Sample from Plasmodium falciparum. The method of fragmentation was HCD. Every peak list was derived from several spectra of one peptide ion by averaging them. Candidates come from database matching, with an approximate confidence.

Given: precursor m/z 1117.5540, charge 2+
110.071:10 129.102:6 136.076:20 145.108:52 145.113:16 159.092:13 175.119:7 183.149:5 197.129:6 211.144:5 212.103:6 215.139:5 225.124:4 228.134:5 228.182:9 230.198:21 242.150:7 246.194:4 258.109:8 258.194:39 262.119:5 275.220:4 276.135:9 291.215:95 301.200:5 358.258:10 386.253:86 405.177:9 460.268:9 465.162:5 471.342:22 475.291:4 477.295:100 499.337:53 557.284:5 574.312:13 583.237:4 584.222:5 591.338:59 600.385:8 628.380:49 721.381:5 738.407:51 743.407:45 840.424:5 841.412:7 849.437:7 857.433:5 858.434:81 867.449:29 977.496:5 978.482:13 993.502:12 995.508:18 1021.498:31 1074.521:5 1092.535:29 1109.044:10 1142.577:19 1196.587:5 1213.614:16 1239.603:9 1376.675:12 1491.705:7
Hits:
1. [+144.1021]-LQLEDDYAFQEFNWK[+144.1021]: 0.99
PTMs: an iTRAQ 4-plex tag on the N-terminus and an iTRAQ 4-plex tag on K15 | Chemical formula: C99[13C]6H148N22[15N]2O30 | Matched intensity: 90% | Cleavages seen: 14 of 14 | Order not fixed by the main ion series: none
Ions assigned: immonium Y at 136.076 | tag ion at 145.108 | immonium W at 159.092 | a1 at 230.198 | QL internal at 242.150 | QE internal at 258.109 | b1 at 258.194 | FN internal at 262.119 | FQ internal at 276.135 | y1 at 291.215 | a2 at 358.258 | b2 at 386.253 | FQE internal at 405.177 | y2-NH3 at 460.268 | DDYA internal at 465.162 | a3 at 471.342 | y2 at 477.295 | b3 at 499.337 | y3-NH3 at 574.312 | y3 at 591.338 | a4 at 600.385 | b4 at 628.380 | y4-NH3 at 721.381 | y4 at 738.407 | b5 at 743.407 | b6-H2O at 840.424 | b6-NH3 at 841.412 | y5-H2O at 849.437 | b6 at 858.434 | y5 at 867.449 | y6-H2O at 977.496 | y6-NH3 at 978.482 | a7 at 993.502 | y6 at 995.508 | b7 at 1021.498 | b8-H2O at 1074.521 | b8 at 1092.535 | p-NH3++ at 1109.044 | y7 at 1142.577 | y8-NH3 at 1196.587 | y8 at 1213.614 | b9 at 1239.603 | y9 at 1376.675 | y10 at 1491.705